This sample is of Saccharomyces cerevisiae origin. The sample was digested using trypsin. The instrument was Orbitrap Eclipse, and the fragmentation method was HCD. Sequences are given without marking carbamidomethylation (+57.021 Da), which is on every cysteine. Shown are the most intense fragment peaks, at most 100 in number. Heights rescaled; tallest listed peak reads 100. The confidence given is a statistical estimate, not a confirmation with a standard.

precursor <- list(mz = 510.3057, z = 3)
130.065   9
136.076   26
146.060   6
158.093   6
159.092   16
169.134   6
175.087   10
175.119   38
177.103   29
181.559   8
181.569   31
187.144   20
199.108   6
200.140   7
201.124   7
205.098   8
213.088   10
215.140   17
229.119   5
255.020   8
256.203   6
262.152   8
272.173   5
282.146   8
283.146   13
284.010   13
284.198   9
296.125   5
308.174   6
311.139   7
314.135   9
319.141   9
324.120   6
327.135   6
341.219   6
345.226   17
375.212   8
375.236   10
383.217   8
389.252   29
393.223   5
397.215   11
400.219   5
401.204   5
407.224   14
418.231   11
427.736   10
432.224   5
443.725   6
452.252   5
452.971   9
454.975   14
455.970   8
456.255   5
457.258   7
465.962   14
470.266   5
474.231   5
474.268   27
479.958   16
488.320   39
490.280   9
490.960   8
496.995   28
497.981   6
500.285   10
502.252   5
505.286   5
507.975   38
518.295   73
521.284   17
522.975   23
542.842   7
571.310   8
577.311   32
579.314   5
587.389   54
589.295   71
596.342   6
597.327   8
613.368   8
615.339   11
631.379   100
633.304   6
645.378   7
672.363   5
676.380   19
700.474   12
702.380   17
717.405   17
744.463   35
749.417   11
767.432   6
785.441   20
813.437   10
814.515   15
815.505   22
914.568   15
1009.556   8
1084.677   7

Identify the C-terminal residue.
R (arginine).

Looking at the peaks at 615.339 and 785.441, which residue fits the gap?
The observed gap, 170.102, agrees with the residue mass of lysine (K) with acetylation, 170.106.

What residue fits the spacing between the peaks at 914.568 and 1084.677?
The gap is 170.109, which matches lysine (K) with acetylation, residue mass 170.106.

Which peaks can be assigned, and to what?
  158.093 y1-NH3
  175.119 y1
  187.144 a2
  215.140 b2
  308.174 b5++
  389.252 y3
  393.223 b6++
  401.204 internal TEK[Acetyl]
  452.252 internal EK[Acetyl]K[Acetyl]-H2O
  470.266 internal EK[Acetyl]K[Acetyl]
  500.285 y4-H2O
  502.252 internal TTEK[Acetyl]
  518.295 y4
  542.842 y8++
  571.310 internal TEK[Acetyl]K[Acetyl]
  597.327 b5-H2O
  613.368 y5-H2O
  615.339 b5
  631.379 y5
  744.463 y6
  767.432 b6-H2O
  785.441 b6
  914.568 y7
  1084.677 y8

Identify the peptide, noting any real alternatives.
LTTEK[Acetyl]K[Acetyl]ILETIR, probable